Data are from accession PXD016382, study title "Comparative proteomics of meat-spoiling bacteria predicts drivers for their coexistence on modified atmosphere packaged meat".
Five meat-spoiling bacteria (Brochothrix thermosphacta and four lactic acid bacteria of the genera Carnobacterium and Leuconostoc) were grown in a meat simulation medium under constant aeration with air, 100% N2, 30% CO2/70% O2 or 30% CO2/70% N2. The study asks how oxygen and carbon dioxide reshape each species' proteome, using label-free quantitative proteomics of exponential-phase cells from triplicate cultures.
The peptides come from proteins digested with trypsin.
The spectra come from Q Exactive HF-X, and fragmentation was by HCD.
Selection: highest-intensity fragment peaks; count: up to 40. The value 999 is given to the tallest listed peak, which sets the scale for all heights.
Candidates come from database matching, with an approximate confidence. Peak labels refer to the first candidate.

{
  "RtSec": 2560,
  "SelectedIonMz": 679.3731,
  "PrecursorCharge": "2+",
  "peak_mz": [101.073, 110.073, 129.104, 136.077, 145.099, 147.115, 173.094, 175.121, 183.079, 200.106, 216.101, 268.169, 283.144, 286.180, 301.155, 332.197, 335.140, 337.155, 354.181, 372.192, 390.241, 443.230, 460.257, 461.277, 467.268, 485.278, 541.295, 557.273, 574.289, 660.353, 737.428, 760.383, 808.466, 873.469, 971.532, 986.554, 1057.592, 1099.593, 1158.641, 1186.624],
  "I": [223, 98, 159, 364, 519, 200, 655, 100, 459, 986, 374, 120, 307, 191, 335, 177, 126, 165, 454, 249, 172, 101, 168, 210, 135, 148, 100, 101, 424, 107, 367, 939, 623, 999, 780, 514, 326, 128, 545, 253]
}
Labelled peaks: 147.12 is y(1), 332.20 is y(3), 460.26 is y(4), 760.38 is y(6), 873.47 is y(7), 986.55 is y(8), 1057.59 is y(9), 1158.64 is y(10), 200.11 is b(2), 301.16 is b(3), 372.19 is b(4), 485.28 is b(5), 129.10 is y(1)-H2O, 443.23 is y(4)-NH3, 557.27 is y(5)-NH3, 183.08 is b(2)-NH3, 283.14 is b(3)-H2O, 354.18 is b(4)-H2O, 467.27 is b(5)-H2O, 145.10 is int(TA-CO), 173.09 is int(TA), 268.17 is int(TAI-H2O), 286.18 is int(TAI), 101.07 is imm. Q
Hits: {"AQTAILWNQNAK": 0.99}
Elemental formula: C60H96N18O18
Calculated mass: 1356.7150 Da
Intensity explained: 67%
Backbone bonds with an ion: 8 of 11
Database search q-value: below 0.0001
Neutral mass: 1356.732 Da